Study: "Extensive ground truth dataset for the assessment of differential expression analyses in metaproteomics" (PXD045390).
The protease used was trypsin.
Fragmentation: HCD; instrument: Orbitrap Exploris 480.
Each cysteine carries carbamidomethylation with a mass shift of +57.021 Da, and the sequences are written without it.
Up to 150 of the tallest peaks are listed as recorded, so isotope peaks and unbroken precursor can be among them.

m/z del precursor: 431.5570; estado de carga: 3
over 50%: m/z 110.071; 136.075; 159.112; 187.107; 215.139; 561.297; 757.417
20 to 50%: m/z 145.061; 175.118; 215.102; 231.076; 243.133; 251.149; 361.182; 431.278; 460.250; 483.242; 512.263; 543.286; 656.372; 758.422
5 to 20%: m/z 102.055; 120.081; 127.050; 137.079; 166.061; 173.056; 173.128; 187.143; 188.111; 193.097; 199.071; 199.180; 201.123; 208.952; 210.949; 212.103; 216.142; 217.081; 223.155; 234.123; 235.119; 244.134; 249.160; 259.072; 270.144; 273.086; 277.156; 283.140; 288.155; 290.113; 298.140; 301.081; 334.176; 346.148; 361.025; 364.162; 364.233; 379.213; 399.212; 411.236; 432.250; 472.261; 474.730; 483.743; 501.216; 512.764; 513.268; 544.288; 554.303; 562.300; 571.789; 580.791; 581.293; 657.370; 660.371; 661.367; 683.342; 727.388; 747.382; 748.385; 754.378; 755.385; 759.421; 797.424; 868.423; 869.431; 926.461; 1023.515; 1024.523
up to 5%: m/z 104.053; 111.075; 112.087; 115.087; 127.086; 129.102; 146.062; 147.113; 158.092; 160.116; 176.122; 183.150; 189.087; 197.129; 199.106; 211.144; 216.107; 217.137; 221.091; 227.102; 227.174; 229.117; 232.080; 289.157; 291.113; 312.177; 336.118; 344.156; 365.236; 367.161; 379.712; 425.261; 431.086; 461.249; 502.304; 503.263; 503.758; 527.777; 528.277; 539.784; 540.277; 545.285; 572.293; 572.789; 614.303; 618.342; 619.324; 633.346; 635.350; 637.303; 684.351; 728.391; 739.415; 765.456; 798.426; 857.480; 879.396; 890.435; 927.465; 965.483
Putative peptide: DVLPNAEELHR
Confidence: very high, 99%
Modified residues: none | Calculated monoisotopic mass: 1291.6521 Da | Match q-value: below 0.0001
Explained peaks:
102.055 → imm(E)
110.071 → imm(H)
111.075 → imm(H) isotope
112.087 → imm(R-NH3)
158.092 → y1-NH3
175.118 → y1
176.122 → y1 isotope
187.107 → a2
188.111 → a2 isotope
215.102 → b2
216.107 → b2 isotope
283.140 → internal-PNA
312.177 → y2
425.261 → y3
474.730 → y8-NH3²⁺
483.242 → y8²⁺
483.743 → y8²⁺ isotope
539.784 → y9²⁺
554.303 → y4
683.342 → y5
684.351 → y5 isotope
754.378 → y6
755.385 → y6 isotope
868.423 → y7
869.431 → y7 isotope
965.483 → y8
Further peaks fit a co-eluting peptide: DGYLIHPEHVTVGER (4+), giving b2 173.056, b3 336.118, y3 361.182, y4 460.250, y5 561.297, y7 797.424, y8 926.461, y9 1023.515